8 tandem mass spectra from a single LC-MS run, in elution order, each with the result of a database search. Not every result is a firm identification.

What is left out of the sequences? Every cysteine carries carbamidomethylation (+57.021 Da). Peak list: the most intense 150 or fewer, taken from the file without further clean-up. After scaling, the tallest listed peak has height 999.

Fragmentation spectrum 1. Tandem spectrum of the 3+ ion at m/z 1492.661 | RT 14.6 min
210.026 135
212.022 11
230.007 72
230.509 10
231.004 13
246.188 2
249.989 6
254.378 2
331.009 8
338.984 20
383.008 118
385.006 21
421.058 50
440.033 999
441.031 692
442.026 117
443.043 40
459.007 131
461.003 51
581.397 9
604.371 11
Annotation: -
Candidate peptides: unassigned

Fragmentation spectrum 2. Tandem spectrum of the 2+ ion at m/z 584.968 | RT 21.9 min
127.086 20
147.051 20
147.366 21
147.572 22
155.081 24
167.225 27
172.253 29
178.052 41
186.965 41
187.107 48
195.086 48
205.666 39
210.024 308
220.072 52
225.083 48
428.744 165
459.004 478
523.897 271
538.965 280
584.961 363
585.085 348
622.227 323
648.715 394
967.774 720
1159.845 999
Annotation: -
Candidate peptides: not identified

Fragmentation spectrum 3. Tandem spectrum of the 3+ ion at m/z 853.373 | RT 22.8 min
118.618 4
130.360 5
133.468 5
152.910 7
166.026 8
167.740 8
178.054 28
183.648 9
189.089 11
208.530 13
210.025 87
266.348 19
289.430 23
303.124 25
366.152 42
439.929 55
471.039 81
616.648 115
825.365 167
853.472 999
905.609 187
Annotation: -
Candidate peptides: unidentified

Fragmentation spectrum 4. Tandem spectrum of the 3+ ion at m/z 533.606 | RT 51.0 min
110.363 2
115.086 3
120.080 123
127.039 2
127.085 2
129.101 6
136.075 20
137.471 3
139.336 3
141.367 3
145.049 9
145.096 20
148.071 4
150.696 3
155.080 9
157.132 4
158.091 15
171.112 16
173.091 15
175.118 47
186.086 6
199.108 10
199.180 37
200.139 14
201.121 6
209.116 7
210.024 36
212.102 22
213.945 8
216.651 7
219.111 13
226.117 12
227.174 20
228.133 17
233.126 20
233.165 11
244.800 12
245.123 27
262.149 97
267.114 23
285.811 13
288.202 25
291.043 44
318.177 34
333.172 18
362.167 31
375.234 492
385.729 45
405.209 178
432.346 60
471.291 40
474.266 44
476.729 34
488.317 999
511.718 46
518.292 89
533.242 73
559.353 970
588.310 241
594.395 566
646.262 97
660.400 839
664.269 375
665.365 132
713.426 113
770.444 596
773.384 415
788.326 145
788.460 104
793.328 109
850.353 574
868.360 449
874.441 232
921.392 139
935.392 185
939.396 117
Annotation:
175.118  y1
262.149  y2
375.234  y3
488.317  y4
559.353  y5
660.400  y6
788.460  y8
199.108  b2
362.167  b3
664.269  b7
868.360  b9
939.396  b10
158.091  y1-NH3
245.123  y2-NH3
471.291  y4-NH3
713.426  y7-H2O
770.444  y8-H2O
385.729  y8-H2O(2+)
646.262  b7-H2O
793.328  b8-H2O
850.353  b9-H2O
921.392  b10-H2O
171.112  a2
145.096  int(AT-CO)
155.080  int(AT-H2O)
173.091  int(AT)
199.180  int(LL-CO)
201.121  int(LS)
227.174  int(LL)
120.080  Imm-F
136.075  Imm-Y
Candidate peptides:
  TPYMGGGFGATALLSR, probability 99%
Molecular formula: C71H111N19O21S; Cleavages seen: 11 of 15; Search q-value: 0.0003

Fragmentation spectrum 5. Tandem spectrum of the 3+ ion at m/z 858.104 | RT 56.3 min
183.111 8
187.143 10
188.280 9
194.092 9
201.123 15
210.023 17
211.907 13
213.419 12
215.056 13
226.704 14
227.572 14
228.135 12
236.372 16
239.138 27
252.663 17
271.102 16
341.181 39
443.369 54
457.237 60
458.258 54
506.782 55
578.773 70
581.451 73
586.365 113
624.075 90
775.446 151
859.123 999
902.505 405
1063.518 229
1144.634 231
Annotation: -
Candidate peptides: no reliable match

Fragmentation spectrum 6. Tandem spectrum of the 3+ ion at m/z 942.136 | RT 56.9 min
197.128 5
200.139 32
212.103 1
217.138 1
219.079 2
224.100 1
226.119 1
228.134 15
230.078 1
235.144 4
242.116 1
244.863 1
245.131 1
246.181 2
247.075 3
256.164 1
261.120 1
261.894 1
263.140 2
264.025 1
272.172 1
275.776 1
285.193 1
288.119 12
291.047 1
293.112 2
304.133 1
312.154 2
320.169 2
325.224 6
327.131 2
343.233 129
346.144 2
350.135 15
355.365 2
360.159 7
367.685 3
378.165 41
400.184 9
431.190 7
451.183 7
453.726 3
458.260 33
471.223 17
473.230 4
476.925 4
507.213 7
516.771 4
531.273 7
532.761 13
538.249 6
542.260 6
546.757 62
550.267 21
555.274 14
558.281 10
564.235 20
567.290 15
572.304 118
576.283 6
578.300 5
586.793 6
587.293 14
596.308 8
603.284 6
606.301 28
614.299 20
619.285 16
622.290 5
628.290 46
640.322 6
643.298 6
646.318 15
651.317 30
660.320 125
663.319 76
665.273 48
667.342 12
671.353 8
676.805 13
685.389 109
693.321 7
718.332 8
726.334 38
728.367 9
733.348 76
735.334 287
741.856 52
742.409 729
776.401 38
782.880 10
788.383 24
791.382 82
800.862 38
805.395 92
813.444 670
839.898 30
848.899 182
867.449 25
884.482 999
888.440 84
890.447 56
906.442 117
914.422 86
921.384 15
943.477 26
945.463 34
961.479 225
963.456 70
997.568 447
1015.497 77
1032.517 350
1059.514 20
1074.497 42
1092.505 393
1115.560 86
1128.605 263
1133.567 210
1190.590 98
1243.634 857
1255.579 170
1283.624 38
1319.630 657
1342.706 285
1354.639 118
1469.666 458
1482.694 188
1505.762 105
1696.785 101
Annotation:
246.181  y2
343.233  y3
458.260  y4
572.304  y5
685.389  y6
742.409  y7
813.444  y8
884.482  y9
997.568  y10
1128.605  y11
1243.634  y12
1342.706  y13
1505.762  y14
228.134  b2
606.301  b6
663.319  b7
776.401  b8
890.447  b9
961.479  b10
1032.517  b11
1133.567  b12
567.290  b12(2+)
1190.590  b13
1319.630  b14
660.320  b14(2+)
1482.694  b15
741.856  b15(2+)
791.382  b16(2+)
1696.785  b17
848.899  b17(2+)
914.422  b18(2+)
325.224  y3-H2O
555.274  y5-NH3
867.449  y9-NH3
1015.497  b11-NH3
1115.560  b12-H2O
558.281  b12-H2O(2+)
586.793  b13-H2O(2+)
651.317  b14-H2O(2+)
839.898  b17-H2O(2+)
200.139  a2
578.300  a6
197.128  int(PV)
217.138  int(ML-CO)
219.079  int(DM-CO)
230.078  int(ND)
235.144  int(YV-CO)
245.131  int(ML)
247.075  int(DM)
256.164  int(LAA)
263.140  int(YV)
288.119  int(TGE)
293.112  int(EY)
312.154  int(DPV)
327.131  int(NDP)
346.144  int(VDM)
350.135  int(GEY)
360.159  int(DML)
378.165  int(YVD)
400.184  int(GIND)
451.183  int(TGEY)
Candidate peptides:
  NLPSGHGLNAATGEYVDMLAAGINDPVK, probability 99%
Molecular formula: C122H194N34O41S; Cleavages seen: 22 of 27; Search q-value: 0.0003

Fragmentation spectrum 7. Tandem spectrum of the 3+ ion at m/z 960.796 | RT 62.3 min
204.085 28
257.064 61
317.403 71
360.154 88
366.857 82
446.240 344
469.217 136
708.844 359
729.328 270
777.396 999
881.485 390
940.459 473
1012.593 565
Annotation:
446.240  y4
777.396  y7
940.459  y8
360.154  int(PFD)
Candidate peptides:
  AAIGLMPFDFPPASDPNAQYPAYPAMK, probability 60%
  anything else, probability 40%

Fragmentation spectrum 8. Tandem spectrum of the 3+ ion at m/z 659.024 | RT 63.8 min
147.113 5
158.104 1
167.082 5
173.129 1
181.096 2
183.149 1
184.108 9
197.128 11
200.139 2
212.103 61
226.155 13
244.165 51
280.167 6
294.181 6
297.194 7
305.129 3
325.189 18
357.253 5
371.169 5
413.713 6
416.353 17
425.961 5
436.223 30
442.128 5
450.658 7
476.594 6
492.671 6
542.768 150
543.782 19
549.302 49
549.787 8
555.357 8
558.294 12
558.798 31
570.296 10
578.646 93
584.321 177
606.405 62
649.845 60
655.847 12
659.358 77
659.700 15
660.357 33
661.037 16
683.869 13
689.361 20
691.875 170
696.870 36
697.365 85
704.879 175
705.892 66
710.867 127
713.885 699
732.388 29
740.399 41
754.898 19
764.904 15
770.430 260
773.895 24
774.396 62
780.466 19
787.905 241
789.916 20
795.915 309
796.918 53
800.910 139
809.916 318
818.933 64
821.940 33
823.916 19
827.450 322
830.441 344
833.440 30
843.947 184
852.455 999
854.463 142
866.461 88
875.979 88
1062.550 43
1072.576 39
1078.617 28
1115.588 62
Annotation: -
Candidate peptides: no confident match

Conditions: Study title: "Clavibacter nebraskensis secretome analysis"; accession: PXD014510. The sample was sourced from Clavibacter nebraskensis NCPPB 2581. Secretomes of a highly aggressive and a weakly aggressive Clavibacter nebraskensis strain were compared after growth in host (corn) and non-host (tomato) xylem sap. The design crosses two strains with two xylem sap media, with biological replicates, analysed by bottom-up proteomics. Conditions of this sample: material: bacterial secretome; strain: DOAB232 (weakly aggressive); medium: tomato xylem sap (non-host). Digestion was done with trypsin. Tandem mass spectra were obtained on Q Exactive.